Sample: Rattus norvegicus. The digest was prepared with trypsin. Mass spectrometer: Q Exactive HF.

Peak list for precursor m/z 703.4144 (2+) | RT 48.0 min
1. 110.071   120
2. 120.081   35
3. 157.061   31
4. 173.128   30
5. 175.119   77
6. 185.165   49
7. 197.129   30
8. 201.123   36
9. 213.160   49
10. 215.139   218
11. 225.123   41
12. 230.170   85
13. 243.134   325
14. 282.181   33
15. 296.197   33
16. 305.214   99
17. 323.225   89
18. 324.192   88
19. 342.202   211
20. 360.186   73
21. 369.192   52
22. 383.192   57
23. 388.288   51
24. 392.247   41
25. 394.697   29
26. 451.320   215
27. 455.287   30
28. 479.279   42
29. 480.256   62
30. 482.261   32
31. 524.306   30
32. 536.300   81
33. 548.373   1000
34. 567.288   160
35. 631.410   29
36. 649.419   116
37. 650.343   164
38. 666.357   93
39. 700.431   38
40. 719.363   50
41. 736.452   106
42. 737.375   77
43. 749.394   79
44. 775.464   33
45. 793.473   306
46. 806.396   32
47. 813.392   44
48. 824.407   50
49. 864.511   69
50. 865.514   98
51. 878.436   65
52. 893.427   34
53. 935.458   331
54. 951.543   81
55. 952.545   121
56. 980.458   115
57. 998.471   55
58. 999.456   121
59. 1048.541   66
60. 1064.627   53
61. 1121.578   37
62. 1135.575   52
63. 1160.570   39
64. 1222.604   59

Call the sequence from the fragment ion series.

With m/z 703.4144 and charge 2+, the precursor has a neutral mass of 1404.814 Da.

y series from the C-terminal end, starting value H2O + H+ (19.018):
y1 451.320: +432.302 = K(+304.21)
y2 548.373: +97.053 = P
y3 649.419: +101.046 = T
y4 736.452: +87.033 = S
y5 793.473: +57.021 = G
y6 864.511: +71.038 = A
y7 951.543: +87.032 = S
y8 1064.627: +113.084 = L/I
Subtract the last y ion from the whole peptide (MH+): 341.19 = a gap, not read here

From a start of one proton (1.007), the b ions read from the N-terminal end:
b2 243.134: +242.127 = a mass that would fit E + L/I
b3 342.202: +99.068 = V
b4 455.287: +113.085 = L/I

These steps get as far as [gap 242.127]VLSAGSTPK(tmtpro), leaving the gaps open. Any L could be I.

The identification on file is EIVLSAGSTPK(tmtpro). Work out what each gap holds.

EI accounts for the 242.127 gap (calc. 242.127).
Peptide mass: 1404.815 Da (calculated).

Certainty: 99%
Assignments: y1 451.320, y2 548.373, y3 649.419, y4 736.452, y5 793.473, y6 864.511, y7 951.543, y8 1064.627, b2 243.134, b3 342.202, b4 455.287, y3-H2O 631.410, y5-H2O 775.464, b2-H2O 225.123, b3-H2O 324.192, b5-H2O 524.306, a2 215.139, int(LS-CO) 173.128, int(IV-CO) 185.165, int(LS) 201.123, int(IV) 213.160, tag ion 305.214